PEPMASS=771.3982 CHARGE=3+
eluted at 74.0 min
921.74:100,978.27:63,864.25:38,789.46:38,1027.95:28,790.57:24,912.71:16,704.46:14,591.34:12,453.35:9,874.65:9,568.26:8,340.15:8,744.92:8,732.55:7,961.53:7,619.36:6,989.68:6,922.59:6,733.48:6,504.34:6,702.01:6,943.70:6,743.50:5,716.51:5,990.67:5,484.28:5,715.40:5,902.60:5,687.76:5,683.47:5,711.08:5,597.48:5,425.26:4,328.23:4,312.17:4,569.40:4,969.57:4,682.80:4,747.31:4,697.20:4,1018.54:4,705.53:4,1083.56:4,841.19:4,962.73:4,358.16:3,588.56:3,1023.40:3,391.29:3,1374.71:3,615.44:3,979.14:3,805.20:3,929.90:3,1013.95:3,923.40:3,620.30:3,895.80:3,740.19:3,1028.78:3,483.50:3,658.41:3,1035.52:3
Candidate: EEVIDFSKPFMSLGIS[+27.9949]IMIK - tentative, 60%; alternatively EEVIDFSKPFMS[+27.9949]LGISIMIK - speculative, 10%; alternatively anything else - speculative, 30%
These differ only in where the modification sits.
Neutral mass: 2311.173 Da
Peak annotations under the best match:
ion	m/z
b3-H2O	340.15
b3	358.16
y3	391.29
b4-H2O	453.35
y4	504.34
b5-H2O	568.26
y5	619.36
y5 13C	620.30
y6	732.55
y7	789.46
y15 2+	864.25
y8	902.60
y16-H2O 2+	912.71
y16 2+	921.74
b17 2+	961.53
y17 2+	978.27
y9	989.68
y18 2+	1027.95

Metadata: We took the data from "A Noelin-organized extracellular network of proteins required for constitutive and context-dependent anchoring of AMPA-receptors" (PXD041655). The study's record names Mus musculus and Rattus norvegicus. The sample: method: Orbitrap Elite, nanoLC-MS/MS, CID top-10, positive; genotype: wild type; treatment: affinity purification with anti-His-tag antibody. The digestion used trypsin. Fragmentation by CID. Fragment tolerance: 0.5 m/z.